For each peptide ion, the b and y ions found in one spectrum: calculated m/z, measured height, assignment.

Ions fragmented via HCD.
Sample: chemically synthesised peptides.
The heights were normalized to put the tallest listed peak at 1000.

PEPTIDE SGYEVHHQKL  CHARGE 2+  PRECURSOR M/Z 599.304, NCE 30
(145.06; 80) "b2"
(260.20; 320) "y2"
(308.12; 330) "b3"
(388.26; 170) "y3"
(437.17; 320) "b4"
(445.75; 110) "y7++"
(469.71; 70) "b8++"
(525.31; 340) "y4"
(527.28; 310) "y8++"
(533.76; 1000) "b9++"
(536.24; 90) "b5"
(555.79; 190) "y9++"
(662.37; 450) "y5"
(673.29; 270) "b6"
(761.44; 270) "y6"
(810.35; 280) "b7"
(890.48; 250) "y7"
(938.41; 280) "b8"
(1053.55; 70) "y8"

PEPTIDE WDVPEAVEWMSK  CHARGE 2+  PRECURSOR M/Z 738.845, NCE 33
(147.11; 40) "y1"
(234.14; 90) "y2"
(302.11; 1000) "b2"
(365.19; 50) "y3"
(401.18; 100) "b3"
(538.76; 260) "y9++"
(551.26; 160) "y4"
(588.29; 20) "y10++"
(680.31; 130) "y5"
(779.38; 70) "y6"
(850.41; 150) "y7"
(979.46; 100) "y8"
(1076.51; 710) "y9"
(1175.58; 60) "y10"
(1290.60; 40) "y11"

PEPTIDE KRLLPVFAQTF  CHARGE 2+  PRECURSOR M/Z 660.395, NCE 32
(166.09; 620) "y1"
(267.13; 830) "y2"
(285.20; 50) "b2"
(304.72; 40) "b5++"
(354.25; 60) "b6++"
(395.19; 90) "y3"
(398.29; 50) "b3"
(427.78; 330) "b7++"
(463.30; 530) "b8++"
(511.37; 550) "b4"
(527.33; 520) "b9++"
(577.86; 240) "b10++"
(608.42; 50) "b5"
(707.49; 740) "b6"
(809.42; 80) "y7"
(854.56; 810) "b7"
(925.60; 1000) "b8"
(1053.66; 730) "b9"
(1154.70; 30) "b10"

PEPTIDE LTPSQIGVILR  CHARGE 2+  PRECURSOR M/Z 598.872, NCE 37
(175.12; 170) "y1"
(215.14; 150) "b2"
(288.20; 70) "y2"
(401.29; 160) "y3"
(491.81; 240) "y9++"
(500.36; 90) "y4"
(542.33; 30) "y10++"
(557.38; 1000) "y5"
(670.46; 540) "y6"
(798.52; 350) "y7"
(885.55; 680) "y8"
(982.60; 660) "y9"
(1083.65; 10) "y10"

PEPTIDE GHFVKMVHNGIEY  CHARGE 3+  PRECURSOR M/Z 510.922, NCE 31
(182.08; 1000) "y1"
(195.09; 770) "b2"
(285.16; 30) "b5++"
(311.12; 20) "y2"
(342.16; 360) "b3"
(441.22; 90) "b4"
(468.75; 50) "b8++"
(525.77; 80) "b9++"
(545.77; 80) "y9++"
(554.28; 400) "b10++"
(569.32; 10) "b5"
(610.82; 140) "b11++"
(675.34; 100) "b12++"
(700.36; 20) "b6"
(799.43; 20) "b7"
(936.49; 20) "b8"

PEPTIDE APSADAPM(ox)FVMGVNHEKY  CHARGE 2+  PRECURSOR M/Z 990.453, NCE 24
(169.10; 130) "b2"
(256.13; 180) "b3"
(310.18; 270) "y2"
(327.17; 130) "b4"
(439.22; 160) "y3"
(442.19; 850) "b5"
(513.23; 1000) "b6"
(576.28; 190) "y4"
(610.28; 40) "b7"
(690.32; 430) "y5"
(734.34; 480) "y12++"
(757.32; 80) "b8"
(769.86; 460) "y13++"
(771.35; 70) "b15++"
(789.39; 60) "y6"
(827.37; 150) "y14++"
(835.87; 280) "b16++"
(846.41; 440) "y7"
(862.89; 280) "y15++"
(899.92; 890) "b17++"
(904.39; 110) "b9"
(906.41; 400) "y16++"
(954.93; 540) "y17++"
(977.45; 500) "y8"
(1003.46; 290) "b10"
(1076.52; 200) "y9"
(1134.50; 180) "b11"
(1191.52; 50) "b12"
(1223.59; 160) "y10"
(1290.59; 140) "b13"
(1370.62; 70) "y11"
(1404.63; 110) "b14"
(1467.68; 860) "y12"
(1538.71; 270) "y13"
(1541.69; 50) "b15"
(1653.74; 90) "y14"
(1670.73; 70) "b16"
(1811.81; 50) "y16"

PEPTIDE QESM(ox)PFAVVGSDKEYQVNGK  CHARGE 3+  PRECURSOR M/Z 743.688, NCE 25
(147.11; 20) "y1"
(204.13; 20) "y2"
(258.11; 150) "b2"
(318.18; 40) "y3"
(345.14; 20) "b3"
(417.25; 30) "y4"
(483.26; 30) "y8++"
(492.18; 30) "b4"
(540.77; 10) "y9++"
(545.30; 20) "y5"
(584.29; 30) "y10++"
(612.80; 90) "y11++"
(662.33; 100) "y12++"
(708.37; 30) "y6"
(711.86; 120) "y13++"
(747.38; 150) "y14++"
(807.33; 10) "b7"
(820.92; 40) "y15++"
(837.41; 30) "y7"
(869.44; 1000) "y16++"
(906.40; 20) "b8"
(942.96; 40) "y17++"
(965.51; 20) "y8"
(986.48; 230) "y18++"
(1051.00; 30) "y19++"
(1224.59; 40) "y11"
(1323.65; 30) "y12"